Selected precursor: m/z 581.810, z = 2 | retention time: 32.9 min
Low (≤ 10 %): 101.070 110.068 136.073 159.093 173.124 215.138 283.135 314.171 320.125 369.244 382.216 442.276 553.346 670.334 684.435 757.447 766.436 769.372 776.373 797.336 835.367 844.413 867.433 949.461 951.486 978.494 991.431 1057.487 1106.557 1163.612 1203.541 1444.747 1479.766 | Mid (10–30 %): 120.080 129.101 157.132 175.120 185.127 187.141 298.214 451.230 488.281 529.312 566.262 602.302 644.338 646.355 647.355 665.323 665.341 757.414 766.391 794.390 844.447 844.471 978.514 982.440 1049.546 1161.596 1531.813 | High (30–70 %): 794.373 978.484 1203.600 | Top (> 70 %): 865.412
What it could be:
1. LAIAEVDFER (99%)
Formula: C52H83N13O17; Explained intensity: 38%; Backbone bonds with an ion: 8 of 9; Order not fixed by the main ion series: F8-E9
Fragment assignments: immonium F = 120.080, a2 = 157.132, y1 = 175.120, b2 = 185.127, b3 = 298.214, internal IAE = 314.171, b4 = 369.244, y3 = 451.230, y4 = 566.262, y5 = 665.323, y6-H2O = 776.373, y6 = 794.373, y7 = 865.412, y8 = 978.484, y9 = 1049.546

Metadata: The sample derives from Schistosoma haematobium. Proteolytic enzyme: trypsin. What were the spectra measured on? TripleTOF 5600.